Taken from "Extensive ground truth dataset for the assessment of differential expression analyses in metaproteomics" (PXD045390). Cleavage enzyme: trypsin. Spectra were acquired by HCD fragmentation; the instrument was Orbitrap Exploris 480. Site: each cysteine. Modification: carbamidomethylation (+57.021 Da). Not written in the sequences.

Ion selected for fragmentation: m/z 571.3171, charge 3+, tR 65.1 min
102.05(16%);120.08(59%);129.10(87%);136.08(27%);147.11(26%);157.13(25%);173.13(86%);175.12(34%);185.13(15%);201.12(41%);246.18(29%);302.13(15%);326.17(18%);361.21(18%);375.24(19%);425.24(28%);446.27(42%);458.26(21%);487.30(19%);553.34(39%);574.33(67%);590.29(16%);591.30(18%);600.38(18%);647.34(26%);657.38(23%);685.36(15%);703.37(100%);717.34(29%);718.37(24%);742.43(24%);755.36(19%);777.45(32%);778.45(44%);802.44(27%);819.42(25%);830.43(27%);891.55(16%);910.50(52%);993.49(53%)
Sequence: ALKPLN[Deamidated]ASNVEQATVR (prob. 50%) / ALKPLNASN[Deamidated]VEQATVR (prob. 35%) / anything else (prob. 15%)
These differ only in where the modification sits.
Measured neutral mass: 1710.929 Da
Peak identities (best match): 175.12 = y1, 375.24 = y3, 446.27 = y4, 574.33 = y5, 703.37 = y6, 802.44 = y7, 185.13 = b2, 910.50 = b9, 685.36 = y6-H2O, 778.45 = b8-H2O, 157.13 = a2, 326.17 = internal PLN[Deamidated], 102.05 = imm(E)